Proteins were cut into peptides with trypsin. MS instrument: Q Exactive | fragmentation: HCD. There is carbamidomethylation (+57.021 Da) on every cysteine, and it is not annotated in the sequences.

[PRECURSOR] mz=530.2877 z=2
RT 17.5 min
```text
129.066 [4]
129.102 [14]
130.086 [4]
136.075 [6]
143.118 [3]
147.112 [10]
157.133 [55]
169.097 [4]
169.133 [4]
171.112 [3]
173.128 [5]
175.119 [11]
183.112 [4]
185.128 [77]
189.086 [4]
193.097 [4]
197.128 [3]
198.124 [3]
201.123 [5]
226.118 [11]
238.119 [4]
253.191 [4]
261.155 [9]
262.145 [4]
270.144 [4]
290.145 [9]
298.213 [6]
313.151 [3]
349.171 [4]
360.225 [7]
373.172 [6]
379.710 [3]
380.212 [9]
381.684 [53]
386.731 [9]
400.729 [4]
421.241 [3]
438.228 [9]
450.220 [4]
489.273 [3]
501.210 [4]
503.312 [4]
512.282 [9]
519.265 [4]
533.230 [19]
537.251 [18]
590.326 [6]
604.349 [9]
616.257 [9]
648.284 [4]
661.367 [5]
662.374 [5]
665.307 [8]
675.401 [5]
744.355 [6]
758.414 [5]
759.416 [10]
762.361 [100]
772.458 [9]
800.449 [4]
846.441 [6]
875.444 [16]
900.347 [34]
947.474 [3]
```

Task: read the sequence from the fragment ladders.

Neutral mass 1058.561 Da (precursor m/z 530.2877, 2+).

The y series goes from the C-terminus, and its starting value is water plus a proton (19.018):
y1 147.112: +128.094 = K
y3 349.171: +202.059 = a gap consistent with A + M, or D + S
y4 450.220: +101.049 = T
y5 537.251: +87.031 = S
y6 665.307: +128.056 = Q
y7 762.361: +97.054 = P
y8 875.444: +113.083 = L/I
MH+ - last y ion: 184.12 = a gap consistent with A + L/I

b fragments, read from the N-terminus, starting with one proton (1.007):
b2 185.128: +184.121 = a gap consistent with A + L/I
b3 298.213: +113.085 = L/I

Sequence with mass gaps: [184.121]LPQST[202.059]K. I and L are not distinguished.

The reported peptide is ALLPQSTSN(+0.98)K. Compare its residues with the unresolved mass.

184.121 Da is AL, whose residues add up to 184.121.
202.059 Da is SN(+0.98), whose residues add up to 202.059.
Whole peptide: calculated 1058.561 Da, measured 1058.561.

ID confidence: very likely
Marked peaks:
147.112	y1
349.171	y3
450.220	y4
537.251	y5
665.307	y6
762.361	y7
381.684	y7²⁺
875.444	y8
438.228	y8²⁺
185.128	b2
298.213	b3
129.102	y1-H2O
130.086	y1-NH3
648.284	y6-NH3
744.355	y7-H2O
373.172	y7-NH3²⁺
157.133	a2
189.086	int. ST
198.124	int. PQ-CO
226.118	int. PQ
313.151	int. PQS
616.257	int. PQSTSN(+0.98)